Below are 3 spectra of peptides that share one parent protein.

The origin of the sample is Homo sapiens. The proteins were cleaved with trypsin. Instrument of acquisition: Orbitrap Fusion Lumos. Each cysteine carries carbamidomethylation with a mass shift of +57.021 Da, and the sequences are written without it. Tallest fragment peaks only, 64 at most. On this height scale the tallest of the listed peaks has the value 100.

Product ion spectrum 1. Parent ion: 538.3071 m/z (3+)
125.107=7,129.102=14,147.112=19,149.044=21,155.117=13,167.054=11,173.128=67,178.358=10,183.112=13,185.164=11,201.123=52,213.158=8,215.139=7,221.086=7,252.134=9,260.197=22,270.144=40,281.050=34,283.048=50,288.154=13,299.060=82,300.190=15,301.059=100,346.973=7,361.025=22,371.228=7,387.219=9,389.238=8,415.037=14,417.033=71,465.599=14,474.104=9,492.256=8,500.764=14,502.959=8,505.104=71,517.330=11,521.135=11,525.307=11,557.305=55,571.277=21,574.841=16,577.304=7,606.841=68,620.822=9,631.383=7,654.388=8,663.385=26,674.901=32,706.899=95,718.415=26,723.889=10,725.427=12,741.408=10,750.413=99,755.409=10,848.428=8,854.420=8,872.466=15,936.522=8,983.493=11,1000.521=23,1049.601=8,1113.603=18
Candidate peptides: {"LSSLVIQM[+15.9949]AHKEIK": "99%"}
Explained peaks: 129.102 is y1-18; 147.112 is y1; 173.128 is a2; 183.112 is b2-18; 185.164 is internal LV-28; 201.123 is b2; 213.158 is internal LV; 260.197 is y2; 270.144 is b3-18; 288.154 is b3; 300.190 is internal SLV; 371.228 is y3-18; 389.238 is y3; 492.256 is y8-17(2+); 500.764 is y8(2+); 517.330 is y4; 525.307 is y9-64(2+); 557.305 is y9(2+); 574.841 is y10-64(2+); 606.841 is y10(2+); 631.383 is y11-64(2+); 654.388 is y5; 663.385 is y11(2+); 674.901 is y12-64(2+); 706.899 is y12(2+); 718.415 is y13-64(2+); 725.427 is y6; 741.408 is y13-18(2+); 750.413 is y13(2+); 872.466 is y7; 936.522 is y8-64; 983.493 is y8-17; 1000.521 is y8; 1049.601 is y9-64; 1113.603 is y9

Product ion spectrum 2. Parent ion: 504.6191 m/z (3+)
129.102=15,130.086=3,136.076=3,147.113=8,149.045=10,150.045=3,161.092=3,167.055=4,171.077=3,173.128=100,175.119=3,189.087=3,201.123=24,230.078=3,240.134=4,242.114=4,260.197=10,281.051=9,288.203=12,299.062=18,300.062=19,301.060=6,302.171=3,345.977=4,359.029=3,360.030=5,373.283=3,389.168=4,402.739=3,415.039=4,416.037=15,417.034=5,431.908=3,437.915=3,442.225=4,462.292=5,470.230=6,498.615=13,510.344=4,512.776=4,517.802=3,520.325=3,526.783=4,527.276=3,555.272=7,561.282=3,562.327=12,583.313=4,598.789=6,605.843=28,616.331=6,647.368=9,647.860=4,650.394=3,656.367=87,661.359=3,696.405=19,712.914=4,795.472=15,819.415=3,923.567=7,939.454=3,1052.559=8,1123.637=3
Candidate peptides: {"SLTSAEKVGEHILK": "99%"}
Explained peaks: 129.102 is y1-18; 130.086 is y1-17; 147.113 is y1; 161.092 is internal TS-28; 171.077 is internal TS-18; 173.128 is a2; 189.087 is internal TS; 201.123 is b2; 260.197 is y2; 302.171 is b3; 373.283 is y3; 389.168 is internal TSAE; 437.915 is y12(3+); 442.225 is b5-18; 462.292 is y8(2+); 498.615 is p-18(3+); 510.344 is y4; 517.802 is y9-18(2+); 561.282 is b11-18(2+); 562.327 is y10(2+); 605.843 is y11(2+); 647.368 is y12-18(2+); 647.860 is y12-17(2+); 656.367 is y12(2+); 696.405 is y6; 712.914 is y13(2+); 795.472 is y7; 923.567 is y8; 1123.637 is y10

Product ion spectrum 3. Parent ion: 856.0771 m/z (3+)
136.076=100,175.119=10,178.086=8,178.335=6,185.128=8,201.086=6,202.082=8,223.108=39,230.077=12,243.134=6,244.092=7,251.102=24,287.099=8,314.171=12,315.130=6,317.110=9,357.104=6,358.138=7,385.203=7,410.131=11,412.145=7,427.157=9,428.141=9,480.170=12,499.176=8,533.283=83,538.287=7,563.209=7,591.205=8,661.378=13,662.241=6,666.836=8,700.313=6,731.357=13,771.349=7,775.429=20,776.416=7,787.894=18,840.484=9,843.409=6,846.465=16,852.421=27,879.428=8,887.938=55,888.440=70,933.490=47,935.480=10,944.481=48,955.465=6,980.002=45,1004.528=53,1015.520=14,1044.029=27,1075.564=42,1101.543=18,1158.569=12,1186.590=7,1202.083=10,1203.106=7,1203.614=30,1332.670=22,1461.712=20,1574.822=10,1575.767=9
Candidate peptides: {"YSNDGAALAELEEQAASANKPNFR": "99%"}
Explained peaks: 136.076 is immonium Y; 175.119 is y1; 185.128 is internal AL; 201.086 is internal AE; 202.082 is internal SN; 223.108 is a2; 230.077 is internal ND; 243.134 is internal EL; 244.092 is internal DGA; 251.102 is b2; 287.099 is internal NDG; 314.171 is internal LAE; 315.130 is internal DGAA; 317.110 is internal SND; 358.138 is internal NDGA; 480.170 is b4; 533.283 is y4; 538.287 is y10(2+); 591.205 is b6-17; 661.378 is y5; 662.241 is b7-17; 666.836 is y12(2+); 731.357 is y13(2+); 775.429 is y6; 787.894 is y14(2+); 843.409 is y15-18(2+); 846.465 is y7; 852.421 is y15(2+); 879.428 is y16-17(2+); 887.938 is y16(2+); 888.440 is y16(2+) M+1; 933.490 is y8; 935.480 is y17-18(2+); 944.481 is y17(2+); 980.002 is y18(2+); 1004.528 is y9; 1015.520 is y19(2+); 1044.029 is y20(2+); 1075.564 is y10; 1101.543 is y21(2+); 1158.569 is y22(2+); 1186.590 is y11-17; 1202.083 is y23(2+); 1203.614 is y11; 1332.670 is y12; 1461.712 is y13

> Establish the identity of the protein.
A-kinase anchor protein 4 (AKAP4, Q5JQC9).

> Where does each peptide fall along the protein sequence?
LSSLVIQMAHKEIK (224-237), SLTSAEKVGEHILK (489-502), YSNDGAALAELEEQAASANKPNFR (714-737).

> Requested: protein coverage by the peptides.
The peptides cover 52 of the 854 residues, i.e. 6%.